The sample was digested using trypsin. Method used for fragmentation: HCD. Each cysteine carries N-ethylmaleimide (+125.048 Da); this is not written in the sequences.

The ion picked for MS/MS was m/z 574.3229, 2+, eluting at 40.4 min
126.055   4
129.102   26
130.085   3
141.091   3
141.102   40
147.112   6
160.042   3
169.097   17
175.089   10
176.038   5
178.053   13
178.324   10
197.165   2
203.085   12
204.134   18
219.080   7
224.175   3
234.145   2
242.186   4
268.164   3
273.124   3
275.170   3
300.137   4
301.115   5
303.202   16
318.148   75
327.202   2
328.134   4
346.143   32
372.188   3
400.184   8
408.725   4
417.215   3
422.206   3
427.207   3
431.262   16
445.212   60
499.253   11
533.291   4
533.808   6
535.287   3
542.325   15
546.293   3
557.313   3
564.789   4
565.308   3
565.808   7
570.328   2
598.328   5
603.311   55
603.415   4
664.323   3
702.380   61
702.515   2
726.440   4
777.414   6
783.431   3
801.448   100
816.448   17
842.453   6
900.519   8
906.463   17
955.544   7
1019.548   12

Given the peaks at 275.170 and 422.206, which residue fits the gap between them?
A gap of 147.036 fits methionine (M) with oxidation, residue mass 147.035.

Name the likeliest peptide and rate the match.
KLELELM(+15.99)QK
Match probability: 0.99

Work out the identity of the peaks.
[(129.102, "y1-H2O"), (130.085, "y1-NH3"), (147.112, "y1"), (224.175, "b2-H2O"), (234.145, "b4-NH3^2"), (242.186, "b2"), (275.170, "y2"), (422.206, "y3"), (445.212, "y7-NH3^2"), (535.287, "y4"), (542.325, "p-CH4SO^2"), (565.308, "p-H2O^2"), (565.808, "p-NH3^2"), (664.323, "y5"), (726.440, "b6"), (777.414, "y6"), (906.463, "y7"), (955.544, "y8-CH4SO"), (1019.548, "y8")]

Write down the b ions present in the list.
b2 and b6.

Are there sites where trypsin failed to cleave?
1 (after K1).

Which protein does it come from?
Tropomyosin (AAT19DRAFT_8733, A0A2T0AI24, Rhodotorula toruloides), residues 31 to 39; it is shared, with other genes numbering 2.

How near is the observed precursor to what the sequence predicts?
The calculated m/z equals 574.3232; accordingly, the error equals -0.5 ppm.